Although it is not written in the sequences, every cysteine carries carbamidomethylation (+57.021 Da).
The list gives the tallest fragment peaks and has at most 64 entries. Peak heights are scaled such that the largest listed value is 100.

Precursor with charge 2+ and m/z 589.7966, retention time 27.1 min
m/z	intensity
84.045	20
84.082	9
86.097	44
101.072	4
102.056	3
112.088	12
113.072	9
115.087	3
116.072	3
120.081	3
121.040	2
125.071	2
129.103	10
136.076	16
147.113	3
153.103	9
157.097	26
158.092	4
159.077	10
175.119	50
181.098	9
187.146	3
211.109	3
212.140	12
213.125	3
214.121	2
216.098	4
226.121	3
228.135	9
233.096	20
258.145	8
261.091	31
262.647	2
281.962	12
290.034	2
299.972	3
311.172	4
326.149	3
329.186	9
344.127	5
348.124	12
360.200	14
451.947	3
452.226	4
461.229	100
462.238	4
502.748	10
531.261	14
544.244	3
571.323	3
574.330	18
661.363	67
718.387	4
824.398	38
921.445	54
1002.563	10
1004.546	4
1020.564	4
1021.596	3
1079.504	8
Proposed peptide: VGTPM[Dioxidation]SLTGQR
Match probability: 90%
Molecular formula: C47H83N15O18S | Calculated monoisotopic mass: 1177.5761 Da | Matched intensity: 75% | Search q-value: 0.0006 | Protein's organism: Homo sapiens | Measured neutral mass: 1177.579 Da | Order not shown by the fragments: L7-T8, G9-Q10
Annotation: y1 (175.119), y3 (360.200), y5 (574.330), y6 (661.363), y7 (824.398), y8 (921.445), y8++ (461.229), y10 (1079.504), b2 (157.097), b3 (258.145), y1-NH3 (158.092), y8-H2O++ (452.226), y9-H2O++ (502.748), y10-H2O++ (531.261), a2 (129.103), GT internal (159.077), PM[Dioxidation]-CO internal (233.096), PM[Dioxidation] internal (261.091), PM[Dioxidation]S internal (348.124), Imm-Q-NH3 (84.045), Imm-L/I (86.097), Imm-Q (101.072), Imm-R-NH3 (112.088)

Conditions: Organism: Homo sapiens. The sample: strain: Flp-In T-REx HEK293; material: cell lysate; genotype: stable expression of EGFP-CALCOCO1; treatment: bait: EGFP-CALCOCO1; extract: GFP immunoprecipitate. Proteolysis was carried out with trypsin. MS2 spectra: HCD, acquired on Q Exactive.